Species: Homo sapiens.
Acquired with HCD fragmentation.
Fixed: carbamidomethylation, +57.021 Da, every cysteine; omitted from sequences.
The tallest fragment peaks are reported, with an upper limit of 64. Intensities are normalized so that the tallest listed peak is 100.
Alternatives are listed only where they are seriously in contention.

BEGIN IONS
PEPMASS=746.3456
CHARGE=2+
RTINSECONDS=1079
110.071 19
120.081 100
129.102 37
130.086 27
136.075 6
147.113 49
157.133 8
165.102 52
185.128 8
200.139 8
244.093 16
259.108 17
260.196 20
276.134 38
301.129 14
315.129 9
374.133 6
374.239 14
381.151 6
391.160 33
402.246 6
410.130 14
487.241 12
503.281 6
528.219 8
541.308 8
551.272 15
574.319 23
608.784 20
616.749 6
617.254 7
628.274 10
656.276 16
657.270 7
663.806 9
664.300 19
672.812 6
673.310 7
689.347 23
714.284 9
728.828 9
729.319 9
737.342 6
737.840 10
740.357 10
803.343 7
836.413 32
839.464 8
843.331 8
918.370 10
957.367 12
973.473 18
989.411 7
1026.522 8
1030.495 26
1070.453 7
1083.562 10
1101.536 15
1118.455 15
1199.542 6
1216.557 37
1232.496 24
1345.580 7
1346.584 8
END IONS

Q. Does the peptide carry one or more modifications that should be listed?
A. No modifications to list.

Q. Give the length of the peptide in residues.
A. It has 13 residues.

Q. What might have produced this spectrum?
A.
1. FQDAGHFDAENIK (confidence 99%)

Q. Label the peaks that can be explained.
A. 120.081 = immonium F, 147.113 = y1+, 276.134 = b2+, 1216.557 = y11+, 129.102 = y1-H2O+, 391.160 = b3+, 836.413 = y7+, 130.086 = y1-NH3+, 1030.495 = y9+, 1232.496 = b11+, 689.347 = y6+, 574.319 = y5+, 260.196 = y2+, 608.784 = y11++, 110.071 = immonium H, 973.473 = y8+, 259.108 = b2-NH3+, 244.093 = QD internal, 656.276 = b6+, 551.272 = y10++, 1118.455 = b10+, 1101.536 = y10+, 374.239 = y3+, 487.241 = y8++, 737.840 = prec-NH3++, 918.370 = b8+, 315.129 = QDA internal, 663.806 = y12-H2O++, 1346.584 = b12+ isotope, 803.343 = b7+, 673.310 = y12++ isotope, 1345.580 = b12+, 617.254 = b11++ isotope, 989.411 = b9+, 672.812 = y12++, 381.151 = DAGH internal, 616.749 = b11++, 503.281 = y4+, 1199.542 = y11-NH3+, 374.133 = b3-NH3+, 737.342 = prec-H2O++

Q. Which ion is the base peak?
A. mz=120.081; ion=immonium F; description=the immonium ion of phenylalanine

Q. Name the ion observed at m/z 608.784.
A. m/z 608.784 is labelled y11++, which refers to the last 11 residues (DAGHFDAENIK), charge 2+.